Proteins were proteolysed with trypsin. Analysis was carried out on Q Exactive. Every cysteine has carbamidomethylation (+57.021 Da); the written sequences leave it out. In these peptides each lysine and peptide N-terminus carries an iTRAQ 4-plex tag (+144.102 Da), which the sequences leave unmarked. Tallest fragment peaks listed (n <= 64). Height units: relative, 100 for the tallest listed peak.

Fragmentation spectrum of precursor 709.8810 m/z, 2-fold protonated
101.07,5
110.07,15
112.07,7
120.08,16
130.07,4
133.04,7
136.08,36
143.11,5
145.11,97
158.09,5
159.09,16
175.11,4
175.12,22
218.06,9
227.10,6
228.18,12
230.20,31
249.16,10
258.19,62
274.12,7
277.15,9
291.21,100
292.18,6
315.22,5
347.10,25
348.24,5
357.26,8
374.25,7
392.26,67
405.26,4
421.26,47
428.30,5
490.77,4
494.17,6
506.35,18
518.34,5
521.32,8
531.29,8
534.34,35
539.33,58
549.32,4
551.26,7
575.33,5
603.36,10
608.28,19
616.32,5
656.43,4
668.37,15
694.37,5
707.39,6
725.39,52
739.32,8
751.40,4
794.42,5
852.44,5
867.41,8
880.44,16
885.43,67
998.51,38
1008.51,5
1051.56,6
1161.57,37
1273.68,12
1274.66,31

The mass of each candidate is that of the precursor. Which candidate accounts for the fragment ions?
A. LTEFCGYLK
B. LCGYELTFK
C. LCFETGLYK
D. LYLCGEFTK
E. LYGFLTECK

It's D: LYLCGEFTK. Per candidate, the matched b and y ions number 3 for A, 5 for B, 3 for C, 14 for D and 6 for E.

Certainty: 0.99
Assigned peaks:
Imm-F: 120.08
Imm-C(cam): 133.04
Imm-Y: 136.08
intact tag: 145.11
internal-CG: 218.06
a1: 230.20
internal-YL-28: 249.16
b1: 258.19
internal-LC: 274.12
internal-YL: 277.15
y1: 291.21
internal-CGE: 347.10
y2-18: 374.25
y2: 392.26
b2: 421.26
internal-CGEF: 494.17
a3: 506.35
y3-18: 521.32
b3: 534.34
y3: 539.33
y4: 668.37
b4: 694.37
y5-18: 707.39
y5: 725.39
b5: 751.40
a6: 852.44
y6-18: 867.41
b6: 880.44
y6: 885.43
y7: 998.51
y8: 1161.57